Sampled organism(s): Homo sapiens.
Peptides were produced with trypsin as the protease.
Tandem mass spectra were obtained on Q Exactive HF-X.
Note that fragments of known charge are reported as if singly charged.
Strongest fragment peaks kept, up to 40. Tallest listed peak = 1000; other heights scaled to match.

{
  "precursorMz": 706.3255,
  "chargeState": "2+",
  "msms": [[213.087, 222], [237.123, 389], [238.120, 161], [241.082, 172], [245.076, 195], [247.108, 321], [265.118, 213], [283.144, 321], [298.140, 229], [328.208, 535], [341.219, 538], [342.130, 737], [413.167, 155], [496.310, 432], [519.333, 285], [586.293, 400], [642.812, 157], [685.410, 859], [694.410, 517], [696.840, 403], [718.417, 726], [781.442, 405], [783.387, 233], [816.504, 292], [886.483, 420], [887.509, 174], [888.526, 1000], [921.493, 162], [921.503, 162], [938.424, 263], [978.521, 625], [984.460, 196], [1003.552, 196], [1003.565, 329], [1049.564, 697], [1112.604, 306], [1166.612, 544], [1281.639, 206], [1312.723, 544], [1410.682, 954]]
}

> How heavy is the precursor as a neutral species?
Multiplying (m/z − 1.00728) by 2 gives a neutral mass of 1410.636 Da.

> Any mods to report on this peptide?
Yes. Present: phosphorylation on S5 and a SILAC label on K13.

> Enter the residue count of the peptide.
Number of residues: 13.

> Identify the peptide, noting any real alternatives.
  YTAGS[+79.9663]ASPTPTFK[+4.0251] (0.95)

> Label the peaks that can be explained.
1049.56 y11-H3PO4 | 978.52 y10-H3PO4 | 694.41 y6 | 496.31 y4 | 781.44 y7 | 237.12 a2 | 247.11 b2-H2O | 265.12 b2 | 921.49 y9-H3PO4

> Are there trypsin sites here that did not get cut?
None were missed.

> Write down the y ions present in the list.
y4, y6 and y7.